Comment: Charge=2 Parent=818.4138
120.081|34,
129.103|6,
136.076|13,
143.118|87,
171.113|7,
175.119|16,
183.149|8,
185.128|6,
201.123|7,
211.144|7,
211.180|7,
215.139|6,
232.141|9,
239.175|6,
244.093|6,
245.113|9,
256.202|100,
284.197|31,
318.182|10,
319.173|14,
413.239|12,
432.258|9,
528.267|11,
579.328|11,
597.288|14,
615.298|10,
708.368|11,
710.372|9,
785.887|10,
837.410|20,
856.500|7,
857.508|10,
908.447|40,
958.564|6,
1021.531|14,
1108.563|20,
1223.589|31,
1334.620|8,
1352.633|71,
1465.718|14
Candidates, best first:
- (cam)-LLEDSLAEEFLSGR 85%
Error: -1.3 ppm | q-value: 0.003
Fragment matches: 120.081 is imm(F) | 143.118 is a_1 | 171.113 is b_1 | 175.119 is y_1 | 185.128 is LA internal | 201.123 is SL internal | 232.141 is y_2 | 256.202 is a_2 | 284.197 is b_2 | 319.173 is y_3 | 413.239 is b_3 | 432.258 is y_4 | 528.267 is b_4 | 579.328 is y_5 | 597.288 is b_5-H2O | 615.298 is b_5 | 708.368 is y_6 | 710.372 is b_6-H2O | 837.410 is y_7 | 908.447 is y_8 | 1021.531 is y_9 | 1108.563 is y_10 | 1223.589 is y_11 | 1334.620 is y_12-H2O | 1352.633 is y_12 | 1465.718 is y_13

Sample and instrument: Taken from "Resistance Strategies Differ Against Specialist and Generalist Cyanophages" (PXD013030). Experimental condition: organism: Synechococcus; treatment: cyanophage infection. Protein cleavage by trypsin. Tandem mass spectra were obtained on Q Exactive by means of HCD fragmentation.